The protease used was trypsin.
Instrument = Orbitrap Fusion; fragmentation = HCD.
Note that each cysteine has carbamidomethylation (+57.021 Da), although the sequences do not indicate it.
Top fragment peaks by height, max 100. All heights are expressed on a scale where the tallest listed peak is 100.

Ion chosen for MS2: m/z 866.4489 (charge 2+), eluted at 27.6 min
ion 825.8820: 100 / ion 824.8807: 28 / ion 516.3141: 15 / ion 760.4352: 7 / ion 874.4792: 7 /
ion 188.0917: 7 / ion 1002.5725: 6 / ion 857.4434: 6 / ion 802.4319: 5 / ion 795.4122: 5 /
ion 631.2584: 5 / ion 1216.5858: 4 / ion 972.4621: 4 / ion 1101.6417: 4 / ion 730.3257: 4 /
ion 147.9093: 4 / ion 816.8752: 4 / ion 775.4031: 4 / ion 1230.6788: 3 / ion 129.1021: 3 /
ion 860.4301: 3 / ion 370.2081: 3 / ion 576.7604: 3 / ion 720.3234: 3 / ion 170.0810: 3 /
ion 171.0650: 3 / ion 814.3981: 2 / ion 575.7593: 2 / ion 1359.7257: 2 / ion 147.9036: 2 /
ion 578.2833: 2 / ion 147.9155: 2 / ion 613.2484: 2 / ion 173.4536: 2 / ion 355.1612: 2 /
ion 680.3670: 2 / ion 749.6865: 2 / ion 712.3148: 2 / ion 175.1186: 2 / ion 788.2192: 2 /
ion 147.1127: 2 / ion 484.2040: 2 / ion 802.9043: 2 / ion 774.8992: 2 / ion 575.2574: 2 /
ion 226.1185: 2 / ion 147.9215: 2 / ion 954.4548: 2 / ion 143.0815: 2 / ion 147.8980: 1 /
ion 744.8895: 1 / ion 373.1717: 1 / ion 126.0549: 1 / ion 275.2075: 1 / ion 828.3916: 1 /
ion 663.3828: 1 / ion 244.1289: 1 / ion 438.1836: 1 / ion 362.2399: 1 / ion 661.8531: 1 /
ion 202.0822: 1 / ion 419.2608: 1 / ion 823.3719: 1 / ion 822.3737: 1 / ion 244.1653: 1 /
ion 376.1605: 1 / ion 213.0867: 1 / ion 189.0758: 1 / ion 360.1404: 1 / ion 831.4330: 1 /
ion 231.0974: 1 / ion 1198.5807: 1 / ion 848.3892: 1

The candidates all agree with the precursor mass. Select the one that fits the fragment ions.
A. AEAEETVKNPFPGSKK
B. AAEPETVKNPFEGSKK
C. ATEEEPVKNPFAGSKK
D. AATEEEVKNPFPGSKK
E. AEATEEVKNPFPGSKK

Pick D, AATEEEVKNPFPGSKK. How many b and y ions match? 14 for A, 6 for B, 4 for C, 22 for D and 18 for E.

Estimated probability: 99%
Fragment ions:
- y(1), 147.11
- y(2), 275.21
- y(3), 362.24
- y(4), 419.26
- y(5), 516.31
- y(6), 663.38
- y(7), 760.44
- y(8), 874.48
- y(9), 1002.57
- y(10), 1101.64
- y(11), 1230.68
- y(12), 1359.73
- y(12)++, 680.37
- y(13)++, 744.89
- y(14)++, 795.41
- b(2), 143.08
- b(3), 244.13
- b(4), 373.17
- b(6), 631.26
- b(7), 730.33
- b(9), 972.46
- b(11), 1216.59
- y(1)-H2O, 129.10
- b(3)-H2O, 226.12
- b(4)-H2O, 355.16
- b(5)-H2O, 484.20
- b(6)-H2O, 613.25
- b(7)-H2O, 712.31
- b(9)-H2O, 954.45
- b(11)-H2O, 1198.58
- precursor-H2O++, 857.44
- int. TEE, 360.14
- int. PGSK, 370.21